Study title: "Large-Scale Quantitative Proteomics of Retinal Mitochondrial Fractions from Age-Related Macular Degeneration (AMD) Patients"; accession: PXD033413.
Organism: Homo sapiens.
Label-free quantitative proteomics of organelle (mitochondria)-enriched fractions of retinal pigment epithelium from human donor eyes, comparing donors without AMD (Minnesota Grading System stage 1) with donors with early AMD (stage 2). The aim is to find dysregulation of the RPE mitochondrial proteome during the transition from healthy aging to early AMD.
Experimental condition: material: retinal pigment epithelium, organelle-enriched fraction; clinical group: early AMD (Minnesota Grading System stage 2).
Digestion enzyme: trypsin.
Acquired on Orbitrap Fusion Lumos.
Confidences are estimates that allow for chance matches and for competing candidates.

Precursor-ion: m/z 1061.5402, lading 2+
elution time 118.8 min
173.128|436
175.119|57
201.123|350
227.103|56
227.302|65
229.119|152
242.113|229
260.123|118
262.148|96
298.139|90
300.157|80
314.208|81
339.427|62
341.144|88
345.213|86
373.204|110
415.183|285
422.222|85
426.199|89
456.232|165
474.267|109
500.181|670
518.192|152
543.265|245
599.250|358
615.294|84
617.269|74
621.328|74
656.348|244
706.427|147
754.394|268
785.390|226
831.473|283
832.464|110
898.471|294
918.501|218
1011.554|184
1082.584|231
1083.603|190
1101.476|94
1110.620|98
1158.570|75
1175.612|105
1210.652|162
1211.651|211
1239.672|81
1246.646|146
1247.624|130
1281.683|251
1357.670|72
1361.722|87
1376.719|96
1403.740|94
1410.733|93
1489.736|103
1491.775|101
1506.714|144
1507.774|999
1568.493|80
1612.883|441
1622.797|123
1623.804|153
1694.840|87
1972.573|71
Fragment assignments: {"a2": 173.13, "y1": 175.12, "b2": 201.12, "int PE": 227.10, "int LD": 229.12, "y2": 262.15, "int PEA": 298.14, "int LDA": 300.16, "b3": 314.21, "int LDAD": 415.18, "int PEAQ": 426.20, "y4": 456.23, "y5": 543.27, "b6": 615.29, "y6": 656.35, "y14²⁺": 754.39, "y7": 785.39, "y8": 898.47, "y9": 1011.55, "y10": 1082.58, "y11": 1210.65, "y11+i": 1211.65, "y12": 1281.68, "y13": 1410.73, "y14": 1507.77, "y15": 1622.80, "y15+i": 1623.80}
Top candidate: SILDADPEAQALLEISGHSR
Posterior probability: 0.99
Formula: C90H148N26O33; Precursor error: -2.1 ppm; Intensity explained: 52%; Bond coverage: 16 of 19; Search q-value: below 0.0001
Further peaks fit a co-eluting peptide: TTGIVMDSGDGVTHTVPIYEGYALPHAILR, 3+, precursor 1061.87. Ions: b3 260.12, b4 373.20, y11 1239.67, y14 1612.88